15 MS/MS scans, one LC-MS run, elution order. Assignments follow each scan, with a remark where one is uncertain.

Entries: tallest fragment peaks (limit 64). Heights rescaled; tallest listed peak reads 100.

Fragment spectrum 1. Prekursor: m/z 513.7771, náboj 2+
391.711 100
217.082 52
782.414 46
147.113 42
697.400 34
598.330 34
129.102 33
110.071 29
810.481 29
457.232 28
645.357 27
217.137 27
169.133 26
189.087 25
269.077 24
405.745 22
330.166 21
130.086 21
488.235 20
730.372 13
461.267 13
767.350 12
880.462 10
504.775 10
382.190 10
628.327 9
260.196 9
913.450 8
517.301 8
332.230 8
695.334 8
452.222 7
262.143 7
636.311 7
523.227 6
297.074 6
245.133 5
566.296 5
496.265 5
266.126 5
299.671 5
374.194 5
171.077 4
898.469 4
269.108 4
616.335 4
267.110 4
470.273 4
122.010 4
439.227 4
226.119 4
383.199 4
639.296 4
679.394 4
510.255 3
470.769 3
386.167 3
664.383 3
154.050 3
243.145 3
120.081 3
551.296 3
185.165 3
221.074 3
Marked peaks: 110.07 imm(H), 129.10 y1-H2O, 130.09 y1-NH3, 147.11 y1, 217.14 a2, 245.13 b2, 260.20 y2, 266.13 int. HQ, 269.11 int. MH, 382.19 b3, 383.20 y6-NH3 2+, 386.17 int. QEQ, 391.71 y6 2+, 457.23 y7 2+, 504.78 precursor-H2O 2+, 510.26 b4, 517.30 y4, 523.23 int. HQEQ, 628.33 y5-NH3, 639.30 b5, 645.36 y5, 767.35 b6, 782.41 y6, 913.45 y7
Best match: LMHQEQLK (99%)
Chemical formula: C44H75N13O13S
Calculated mass: 1025.5328 Da
Backbone bonds with an ion: 7 of 7
Order not fixed by the main ion series: none

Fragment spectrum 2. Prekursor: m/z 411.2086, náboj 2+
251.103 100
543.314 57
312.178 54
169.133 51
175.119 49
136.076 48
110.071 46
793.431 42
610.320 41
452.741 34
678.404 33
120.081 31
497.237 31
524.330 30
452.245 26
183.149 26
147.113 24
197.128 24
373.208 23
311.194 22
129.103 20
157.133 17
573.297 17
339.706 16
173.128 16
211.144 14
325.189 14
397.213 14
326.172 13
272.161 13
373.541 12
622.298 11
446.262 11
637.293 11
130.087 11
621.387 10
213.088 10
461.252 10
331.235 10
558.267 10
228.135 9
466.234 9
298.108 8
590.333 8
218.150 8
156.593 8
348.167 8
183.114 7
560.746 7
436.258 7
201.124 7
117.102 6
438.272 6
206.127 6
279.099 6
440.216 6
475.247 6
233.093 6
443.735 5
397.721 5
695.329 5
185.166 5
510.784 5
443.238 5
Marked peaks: 129.10 y1-H2O, 130.09 y1-NH3, 136.08 imm(Y), 147.11 y1, 201.12 y2-NH3, 218.15 y2, 251.10 a2, 272.16 y5 2+, 279.10 b2, 326.17 int. PDL, 331.24 y3, 446.26 y4, 543.31 y5
Best match: DYPDLAK (98%)
Chemical formula: C37H56N8O13
Calculated mass: 820.3967 Da
Backbone bonds with an ion: 5 of 6
Order not fixed by the main ion series: D1-Y2

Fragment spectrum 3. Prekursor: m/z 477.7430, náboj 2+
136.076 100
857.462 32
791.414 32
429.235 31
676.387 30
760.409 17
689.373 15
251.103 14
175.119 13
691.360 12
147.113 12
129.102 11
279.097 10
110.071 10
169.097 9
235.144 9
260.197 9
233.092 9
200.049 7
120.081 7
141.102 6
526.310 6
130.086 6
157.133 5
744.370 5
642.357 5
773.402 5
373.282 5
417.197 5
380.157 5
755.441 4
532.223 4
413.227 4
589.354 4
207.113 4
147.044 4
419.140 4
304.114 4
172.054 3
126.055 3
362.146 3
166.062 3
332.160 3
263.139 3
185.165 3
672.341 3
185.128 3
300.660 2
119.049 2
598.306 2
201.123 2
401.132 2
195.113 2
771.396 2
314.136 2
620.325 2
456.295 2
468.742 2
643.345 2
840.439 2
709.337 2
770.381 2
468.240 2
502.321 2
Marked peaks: 129.10 y1-H2O, 130.09 y1-NH3, 136.08 imm(Y), 147.11 y1, 251.10 a2, 260.20 y2, 279.10 b2, 304.11 int. SSE, 373.28 y3, 417.20 int. SSEI, 419.14 int. DSSE, 468.74 precursor-H2O 2+, 502.32 y4, 589.35 y5, 676.39 y6, 773.40 y7-H2O, 791.41 y7
Best match: YDSSEILK (99%)
Chemical formula: C42H67N9O16
Calculated mass: 953.4706 Da
Backbone bonds with an ion: 7 of 7
Order not fixed by the main ion series: none

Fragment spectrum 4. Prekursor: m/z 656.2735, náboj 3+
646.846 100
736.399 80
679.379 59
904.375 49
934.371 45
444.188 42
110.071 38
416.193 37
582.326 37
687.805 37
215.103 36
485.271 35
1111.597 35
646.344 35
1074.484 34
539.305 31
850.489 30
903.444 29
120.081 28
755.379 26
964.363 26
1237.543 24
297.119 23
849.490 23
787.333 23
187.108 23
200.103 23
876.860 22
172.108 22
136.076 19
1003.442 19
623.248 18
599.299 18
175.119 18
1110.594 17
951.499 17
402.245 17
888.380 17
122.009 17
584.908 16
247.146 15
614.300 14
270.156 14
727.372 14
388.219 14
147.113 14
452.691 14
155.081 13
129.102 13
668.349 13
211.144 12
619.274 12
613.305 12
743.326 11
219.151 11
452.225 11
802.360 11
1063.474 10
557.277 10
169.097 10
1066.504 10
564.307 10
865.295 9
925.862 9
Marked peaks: 110.07 imm(H), 136.08 imm(Y), 175.12 y1, 187.11 a2, 215.10 b2, 270.16 y4 2+, 402.25 y3, 452.69 y7 2+, 539.31 y4, 584.91 y14 3+, 619.27 y10 2+, 623.25 y15 3+, 668.35 y5, 687.81 y11 2+, 743.33 y12-NH3 2+, 755.38 y6, 802.36 y13 2+, 876.86 y14 2+, 904.38 y7, 925.86 y15-NH3 2+, 934.37 y15 2+, 964.36 b8, 1003.44 y8, 1074.48 y9, 1237.54 y10
Best match: VDC[+45.9877]TQHYAVC[+45.9877]SEHQVR (99%)
Chemical formula: C79H123N25O26S4
Calculated mass: 1965.7954 Da
Backbone bonds with an ion: 13 of 15
Order not fixed by the main ion series: T4-Q5, Q14-V15
Looks chimeric with: QAGGFLGPPPPSGK/2 at m/z 655.35, with 147.11 y1, 200.10 b2, 388.22 y4, 485.27 y5, 582.33 y6, 679.38 y7, 736.40 y8, 1110.59 y12

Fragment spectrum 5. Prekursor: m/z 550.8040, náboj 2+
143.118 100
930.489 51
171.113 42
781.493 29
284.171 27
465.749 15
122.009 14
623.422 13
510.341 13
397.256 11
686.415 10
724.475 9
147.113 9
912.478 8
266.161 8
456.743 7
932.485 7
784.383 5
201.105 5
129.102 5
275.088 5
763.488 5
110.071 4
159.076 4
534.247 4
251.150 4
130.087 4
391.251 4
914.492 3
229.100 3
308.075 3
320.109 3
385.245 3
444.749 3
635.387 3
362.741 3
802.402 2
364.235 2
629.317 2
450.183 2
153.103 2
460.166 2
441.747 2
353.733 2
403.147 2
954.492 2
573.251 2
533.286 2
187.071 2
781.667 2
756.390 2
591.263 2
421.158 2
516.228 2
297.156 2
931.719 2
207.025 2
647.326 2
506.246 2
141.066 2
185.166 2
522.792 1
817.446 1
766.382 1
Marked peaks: 110.07 imm(H), 129.10 y1-H2O, 130.09 y1-NH3, 141.07 int. GT-H2O, 143.12 a2, 147.11 y1, 153.10 b2-H2O, 159.08 int. GT, 171.11 b2, 207.03 int. C[+45.9877]G, 251.15 int. IH, 266.16 y2-H2O, 284.17 y2, 308.08 int. C[+45.9877]GT, 320.11 b3, 353.73 y6-H2O 2+, 362.74 y6 2+, 364.24 int. LIH, 385.25 int. GTIL, 391.25 y7 2+, 397.26 y3, 421.16 int. LC[+45.9877]GT, 456.74 y8-H2O 2+, 460.17 b5-H2O, 465.75 y8 2+, 510.34 y4, 573.25 b6-H2O, 591.26 b6, 623.42 y5, 724.48 y6, 763.49 y7-H2O, 781.49 y7, 912.48 y8-H2O, 930.49 y8, 954.49 b9
Best match: GLC[+45.9877]GTILIHK (99%)
Chemical formula: C48H85N13O12S2
Calculated mass: 1099.5882 Da
Backbone bonds with an ion: 8 of 9
Order not fixed by the main ion series: G1-L2

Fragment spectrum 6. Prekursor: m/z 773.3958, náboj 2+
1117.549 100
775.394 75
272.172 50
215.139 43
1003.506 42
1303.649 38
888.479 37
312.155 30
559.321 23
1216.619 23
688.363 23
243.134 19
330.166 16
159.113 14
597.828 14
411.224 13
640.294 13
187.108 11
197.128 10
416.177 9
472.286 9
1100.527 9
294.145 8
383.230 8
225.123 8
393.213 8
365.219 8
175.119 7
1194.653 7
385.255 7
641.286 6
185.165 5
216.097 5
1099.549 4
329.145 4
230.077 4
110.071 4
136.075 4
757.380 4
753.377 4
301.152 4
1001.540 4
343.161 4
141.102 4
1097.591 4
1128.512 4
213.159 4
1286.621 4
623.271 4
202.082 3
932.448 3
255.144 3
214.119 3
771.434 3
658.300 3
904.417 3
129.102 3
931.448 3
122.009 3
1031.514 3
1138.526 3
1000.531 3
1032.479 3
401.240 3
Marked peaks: 159.11 int. SV-CO, 175.12 y1, 187.11 int. SV, 202.08 int. ND-CO, 214.12 int. VN, 215.14 a2, 225.12 b2-H2O, 230.08 int. ND, 243.13 b2, 255.14 y2-NH3, 272.17 y2, 301.15 int. SVN, 312.16 b3-H2O, 329.15 int. VND, 330.17 b3, 343.16 int. NDL, 385.26 y3, 411.22 b4-H2O, 416.18 int. SVND, 472.29 y4, 559.32 y5, 640.29 b6-H2O, 658.30 b6, 688.36 y6, 753.38 b7-H2O, 757.38 y7-H2O, 775.39 y7, 888.48 y8, 1003.51 y9, 1100.53 y10-NH3, 1117.55 y10, 1216.62 y11, 1286.62 y12-NH3, 1303.65 y12
Best match: ELSVNDLSESSIPR (99%)
Chemical formula: C64H108N18O26
Calculated mass: 1544.7682 Da
Backbone bonds with an ion: 12 of 13
Order not fixed by the main ion series: E1-L2

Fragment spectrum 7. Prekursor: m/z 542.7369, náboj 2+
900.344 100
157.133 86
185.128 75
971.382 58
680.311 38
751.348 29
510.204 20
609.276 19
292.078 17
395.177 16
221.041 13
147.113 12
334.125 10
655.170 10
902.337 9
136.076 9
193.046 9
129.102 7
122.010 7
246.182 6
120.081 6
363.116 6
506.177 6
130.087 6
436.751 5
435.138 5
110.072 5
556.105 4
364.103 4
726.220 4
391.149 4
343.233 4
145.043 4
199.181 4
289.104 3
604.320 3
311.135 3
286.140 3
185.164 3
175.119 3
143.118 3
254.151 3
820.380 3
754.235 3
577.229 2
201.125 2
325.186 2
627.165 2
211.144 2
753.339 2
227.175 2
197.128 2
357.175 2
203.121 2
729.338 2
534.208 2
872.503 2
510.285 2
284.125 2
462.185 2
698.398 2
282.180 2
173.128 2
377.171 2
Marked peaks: 129.10 y1-H2O, 130.09 y1-NH3, 147.11 y1, 157.13 a2, 185.13 b2, 193.05 int. AC[+45.9877]-CO, 221.04 int. AC[+45.9877], 246.18 y2, 286.14 int. AVD, 292.08 int. AC[+45.9877]A, 334.13 b3, 357.18 int. AAVD, 363.12 int. AC[+45.9877]AA, 364.10 int. VDC[+45.9877], 377.17 y3-H2O, 391.15 int. C[+45.9877]AAV, 395.18 y3, 435.14 int. AVDC[+45.9877], 510.20 y4, 609.28 y5, 680.31 y6, 751.35 y7, 900.34 y8, 971.38 y9
Best match: IAC[+45.9877]AAVDC[+45.9877]VK (99%)
Chemical formula: C43H77N11O13S4
Calculated mass: 1083.4585 Da
Backbone bonds with an ion: 9 of 9
Order not fixed by the main ion series: none

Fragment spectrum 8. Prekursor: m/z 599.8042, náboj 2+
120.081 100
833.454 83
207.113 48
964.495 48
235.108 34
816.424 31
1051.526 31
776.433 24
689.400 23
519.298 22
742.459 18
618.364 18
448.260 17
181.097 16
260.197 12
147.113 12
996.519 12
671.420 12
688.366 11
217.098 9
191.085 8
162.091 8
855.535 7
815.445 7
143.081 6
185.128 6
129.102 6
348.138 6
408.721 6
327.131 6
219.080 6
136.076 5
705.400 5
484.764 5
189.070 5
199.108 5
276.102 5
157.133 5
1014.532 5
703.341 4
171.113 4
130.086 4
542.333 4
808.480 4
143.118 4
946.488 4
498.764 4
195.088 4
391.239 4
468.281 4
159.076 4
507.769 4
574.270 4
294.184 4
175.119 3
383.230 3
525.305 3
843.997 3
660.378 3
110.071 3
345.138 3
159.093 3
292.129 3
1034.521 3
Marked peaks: 120.08 imm(F), 129.10 y1-H2O, 130.09 y1-NH3, 143.12 int. AV-CO, 147.11 y1, 159.08 int. SA, 171.11 int. AV, 189.07 int. MG, 191.09 int. SM-CO, 207.11 a2, 217.10 b2-H2O, 219.08 int. SM, 235.11 b2, 260.20 y2, 276.10 int. SMG, 348.14 b3-H2O, 391.24 y3, 408.72 y9-NH3 2+, 448.26 y4, 519.30 y5, 618.36 y6, 689.40 y7, 776.43 y8, 815.45 y9-H2O, 816.42 y9-NH3, 833.45 y9, 946.49 y10-H2O, 964.50 y10, 1051.53 y11
Best match: FSMGSAVAGMLK (99%)
Chemical formula: C52H87N13O15S2
Calculated mass: 1197.5886 Da
Backbone bonds with an ion: 11 of 11
Order not fixed by the main ion series: none

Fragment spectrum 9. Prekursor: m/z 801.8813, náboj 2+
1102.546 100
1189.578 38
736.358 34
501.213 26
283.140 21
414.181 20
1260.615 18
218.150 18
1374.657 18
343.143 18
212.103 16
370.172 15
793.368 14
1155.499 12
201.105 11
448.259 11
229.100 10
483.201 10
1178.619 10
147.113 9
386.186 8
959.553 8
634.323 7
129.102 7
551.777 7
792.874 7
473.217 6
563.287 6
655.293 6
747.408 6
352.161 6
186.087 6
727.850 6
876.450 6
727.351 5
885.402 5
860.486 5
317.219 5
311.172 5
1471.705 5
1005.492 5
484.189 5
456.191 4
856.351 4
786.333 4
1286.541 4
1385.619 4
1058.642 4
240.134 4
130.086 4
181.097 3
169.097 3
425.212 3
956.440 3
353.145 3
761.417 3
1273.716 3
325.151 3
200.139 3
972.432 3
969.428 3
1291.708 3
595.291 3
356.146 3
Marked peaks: 129.10 y1-H2O, 130.09 y1-NH3, 147.11 y1, 186.09 int. NA, 200.14 y2-H2O, 201.11 a2, 212.10 int. PN, 218.15 y2, 229.10 b2, 283.14 int. PNA, 317.22 y3, 343.14 b3, 356.15 int. PEE, 370.17 int. PNAS, 386.19 a4, 414.18 b4, 448.26 y4, 473.22 a5, 483.20 b5-H2O, 484.19 b5-NH3, 501.21 b5, 551.78 y10 2+, 563.29 y5, 595.29 y11 2+, 634.32 y6, 655.29 int. PEELAD, 727.35 y14-H2O 2+, 727.85 y14-NH3 2+, 736.36 y14 2+, 747.41 y7, 792.87 precursor-H2O 2+, 793.37 precursor-NH3 2+, 856.35 b8, 876.45 y8, 969.43 b9, 1005.49 y9, 1102.55 y10, 1155.50 b11, 1189.58 y11, 1260.62 y12, 1286.54 b12, 1374.66 y13, 1385.62 b13, 1471.71 y14
Best match: MPNASPEELADMVAK (99%)
Chemical formula: C67H111N17O24S2
Calculated mass: 1601.7429 Da
Backbone bonds with an ion: 14 of 14
Order not fixed by the main ion series: none

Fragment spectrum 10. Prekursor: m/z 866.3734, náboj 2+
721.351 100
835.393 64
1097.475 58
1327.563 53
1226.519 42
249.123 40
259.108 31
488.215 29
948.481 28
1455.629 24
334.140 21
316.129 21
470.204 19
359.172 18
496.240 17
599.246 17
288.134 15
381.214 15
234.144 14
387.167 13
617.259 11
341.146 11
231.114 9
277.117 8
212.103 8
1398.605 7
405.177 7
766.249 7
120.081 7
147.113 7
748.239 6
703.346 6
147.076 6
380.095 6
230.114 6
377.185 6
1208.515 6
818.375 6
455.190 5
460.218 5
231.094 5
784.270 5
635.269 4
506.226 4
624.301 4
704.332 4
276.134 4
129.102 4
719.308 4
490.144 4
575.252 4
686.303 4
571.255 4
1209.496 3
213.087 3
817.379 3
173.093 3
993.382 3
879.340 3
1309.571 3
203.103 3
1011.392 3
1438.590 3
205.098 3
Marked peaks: 120.08 imm(F), 129.10 y1-H2O, 147.11 y1, 173.09 int. AT, 205.10 int. FG, 212.10 int. NP, 230.11 int. GAT, 234.14 y2, 249.12 a2, 259.11 b2-H2O, 276.13 int. FGA, 277.12 b2, 316.13 b3-H2O, 334.14 b3, 341.15 int. PQD, 377.19 a4, 380.10 int. TEC[+45.9877], 381.21 y3, 387.17 b4-H2O, 405.18 b4, 455.19 int. NPQD, 488.22 b5-H2O, 496.24 y4, 506.23 b5, 617.26 b6-H2O, 624.30 y5, 635.27 b6, 703.35 y6-H2O, 704.33 y6-NH3, 719.31 y13-H2O 2+, 721.35 y6, 766.25 b7-H2O, 784.27 b7, 817.38 y7-H2O, 818.38 y7-NH3, 835.39 y7, 879.34 b8-H2O, 948.48 y8, 993.38 b9-H2O, 1011.39 b9, 1097.48 y9, 1208.52 y10-H2O, 1209.50 y10-NH3, 1226.52 y10, 1309.57 y11-H2O, 1327.56 y11, 1398.61 y12, 1438.59 y13-NH3, 1455.63 y13
Best match: EFGATEC[+45.9877]INPQDFSK (99%)
Chemical formula: C74H110N18O26S2
Calculated mass: 1730.7280 Da
Backbone bonds with an ion: 13 of 14
Order not fixed by the main ion series: E1-F2

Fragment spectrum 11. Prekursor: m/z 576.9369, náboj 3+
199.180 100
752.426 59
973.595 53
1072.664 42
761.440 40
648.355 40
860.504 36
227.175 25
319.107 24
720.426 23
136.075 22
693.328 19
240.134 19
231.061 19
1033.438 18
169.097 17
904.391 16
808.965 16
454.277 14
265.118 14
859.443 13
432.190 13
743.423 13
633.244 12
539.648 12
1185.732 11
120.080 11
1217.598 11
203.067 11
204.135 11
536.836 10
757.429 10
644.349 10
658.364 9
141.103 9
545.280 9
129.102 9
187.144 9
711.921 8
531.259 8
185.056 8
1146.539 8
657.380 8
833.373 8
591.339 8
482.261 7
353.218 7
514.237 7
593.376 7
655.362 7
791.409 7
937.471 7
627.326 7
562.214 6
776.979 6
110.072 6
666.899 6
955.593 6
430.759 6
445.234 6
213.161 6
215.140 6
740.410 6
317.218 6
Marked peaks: 110.07 imm(H), 129.10 y1-H2O, 203.07 a2, 231.06 b2, 562.21 y4, 633.24 y5, 693.33 y13 2+, 833.37 y7, 904.39 y8, 1033.44 y9, 1146.54 y10
Best match: DDLPAALEASIAC[+45.9877]HEK (90%)
Chemical formula: C72H117N19O26S2
Calculated mass: 1727.7859 Da
Backbone bonds with an ion: 8 of 15
Order not fixed by the main ion series: P4-A6, S10-I11, C13-K16

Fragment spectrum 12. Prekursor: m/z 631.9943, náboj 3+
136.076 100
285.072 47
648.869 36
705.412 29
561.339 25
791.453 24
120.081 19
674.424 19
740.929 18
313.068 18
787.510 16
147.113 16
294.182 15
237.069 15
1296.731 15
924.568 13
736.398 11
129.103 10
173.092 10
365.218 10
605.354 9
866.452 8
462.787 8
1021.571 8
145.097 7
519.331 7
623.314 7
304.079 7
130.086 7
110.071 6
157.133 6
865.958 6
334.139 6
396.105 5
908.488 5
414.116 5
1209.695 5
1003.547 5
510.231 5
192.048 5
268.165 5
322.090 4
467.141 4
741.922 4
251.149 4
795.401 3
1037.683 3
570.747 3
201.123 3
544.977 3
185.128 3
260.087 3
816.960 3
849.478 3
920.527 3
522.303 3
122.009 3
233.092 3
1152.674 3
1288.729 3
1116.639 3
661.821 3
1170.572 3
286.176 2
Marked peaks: 110.07 imm(H), 120.08 imm(F), 129.10 y1-H2O, 130.09 y1-NH3, 136.08 imm(Y), 145.10 int. TA-CO, 147.11 y1, 157.13 int. AI-CO, 173.09 int. TA, 185.13 int. AI, 201.12 int. IS, 251.15 int. LH, 260.09 int. SGD, 268.17 int. PVA, 285.07 a2, 286.18 int. TAI, 294.18 y2, 304.08 int. C[+45.9877]TA-H2O, 313.07 b2, 322.09 int. C[+45.9877]TA, 365.22 y3, 396.11 b3-H2O, 414.12 b3, 462.79 y8 2+, 467.14 b4-H2O, 519.33 y9 2+, 561.34 y5, 605.35 y11 2+, 648.87 y12 2+, 674.42 y6, 705.41 y13 2+, 740.93 y14 2+, 787.51 y7, 791.45 y15 2+, 865.96 y16 2+, 866.45 y16 2+ isotope, 924.57 y8, 1152.67 y10, 1209.70 y11, 1296.73 y12
Best match: YC[+45.9877]TAISGDLHILPVAFK (99%)
Chemical formula: C87H136N20O23S2
Calculated mass: 1892.9529 Da
Backbone bonds with an ion: 15 of 16
Order not fixed by the main ion series: P13-V14

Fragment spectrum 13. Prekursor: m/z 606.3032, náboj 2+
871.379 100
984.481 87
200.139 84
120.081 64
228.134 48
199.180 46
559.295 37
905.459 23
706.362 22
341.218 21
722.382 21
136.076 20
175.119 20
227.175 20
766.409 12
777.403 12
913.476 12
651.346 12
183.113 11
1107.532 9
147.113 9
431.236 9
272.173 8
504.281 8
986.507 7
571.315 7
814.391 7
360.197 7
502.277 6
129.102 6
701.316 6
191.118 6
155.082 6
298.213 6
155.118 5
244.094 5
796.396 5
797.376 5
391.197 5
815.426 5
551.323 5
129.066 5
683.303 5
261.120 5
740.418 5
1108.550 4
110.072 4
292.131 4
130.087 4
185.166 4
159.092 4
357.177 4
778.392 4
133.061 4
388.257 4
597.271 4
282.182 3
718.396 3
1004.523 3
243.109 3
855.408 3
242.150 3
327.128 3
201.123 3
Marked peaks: 120.08 imm(F), 175.12 y1, 199.18 int. LI-CO, 200.14 a2, 227.18 int. LI, 228.13 b2, 341.22 b3, 391.20 y3, 504.28 y4, 651.35 y5, 722.38 y6, 871.38 y7
Best match: NLIC[+45.9877]AFLTDR (99%)
Chemical formula: C52H86N14O15S2
Calculated mass: 1210.5839 Da
Backbone bonds with an ion: 7 of 9
Order not fixed by the main ion series: N1-L2, T8-D9

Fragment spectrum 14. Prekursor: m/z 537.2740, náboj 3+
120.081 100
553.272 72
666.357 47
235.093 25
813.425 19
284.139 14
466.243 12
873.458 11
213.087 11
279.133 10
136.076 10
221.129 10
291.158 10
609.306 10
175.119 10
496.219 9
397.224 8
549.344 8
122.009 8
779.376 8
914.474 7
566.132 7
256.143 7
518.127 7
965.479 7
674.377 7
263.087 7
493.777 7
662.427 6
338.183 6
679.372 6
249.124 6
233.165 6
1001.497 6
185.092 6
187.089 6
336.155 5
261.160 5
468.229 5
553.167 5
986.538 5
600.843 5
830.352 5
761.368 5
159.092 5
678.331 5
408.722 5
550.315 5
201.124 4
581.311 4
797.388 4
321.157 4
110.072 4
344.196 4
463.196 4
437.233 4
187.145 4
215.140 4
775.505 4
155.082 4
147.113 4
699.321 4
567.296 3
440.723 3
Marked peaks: 110.07 imm(H), 120.08 imm(F), 122.01 a1, 136.08 imm(Y), 175.12 y1, 235.09 a2, 263.09 b2, 408.72 y6 2+, 437.23 y7 2+, 493.78 y8 2+, 550.32 y9 2+, 600.84 y10 2+, 674.38 y11 2+, 679.37 y5, 873.46 y7, 986.54 y8
Best match: C[+45.9877]LFTLLGHLDYIR (85%)
Chemical formula: C74H116N18O18S2
Calculated mass: 1608.8156 Da
Backbone bonds with an ion: 8 of 12
Order not fixed by the main ion series: C1-L2, L9-I12
Looks chimeric with: PDPWLSTFLSQYR/3 at m/z 537.27, with 213.09 b2, 338.18 y2, 466.24 y3, 496.22 b4, 553.27 y4, 609.31 b5, 666.36 y5, 797.39 b7, 813.43 y6, 914.47 y7

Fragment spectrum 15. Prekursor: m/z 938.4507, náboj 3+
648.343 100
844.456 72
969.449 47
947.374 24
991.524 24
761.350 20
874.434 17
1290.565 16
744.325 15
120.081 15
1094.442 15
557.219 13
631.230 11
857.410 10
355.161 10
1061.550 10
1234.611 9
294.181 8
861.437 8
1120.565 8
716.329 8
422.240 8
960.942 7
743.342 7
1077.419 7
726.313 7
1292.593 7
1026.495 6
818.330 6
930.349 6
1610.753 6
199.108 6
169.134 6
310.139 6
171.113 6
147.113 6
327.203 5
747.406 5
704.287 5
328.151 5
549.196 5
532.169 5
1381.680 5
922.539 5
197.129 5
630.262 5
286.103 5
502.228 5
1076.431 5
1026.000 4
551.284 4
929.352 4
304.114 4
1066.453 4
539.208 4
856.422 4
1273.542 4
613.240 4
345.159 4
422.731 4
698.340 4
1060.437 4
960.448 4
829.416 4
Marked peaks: 147.11 y1, 861.44 y8, 1061.55 y10
Best match: TYNTINPTDGSVIC[+45.9877]QVSLAQVSDVDK (60%)

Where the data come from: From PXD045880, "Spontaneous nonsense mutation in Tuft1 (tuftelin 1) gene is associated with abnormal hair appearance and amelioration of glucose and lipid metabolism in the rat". Taxon: Rattus norvegicus. The sample: strain: BXH6 recombinant inbred; material: liver; genotype: Tuft1 nonsense mutant. The protease used was trypsin. Run on Orbitrap Exploris 480, fragmented with HCD.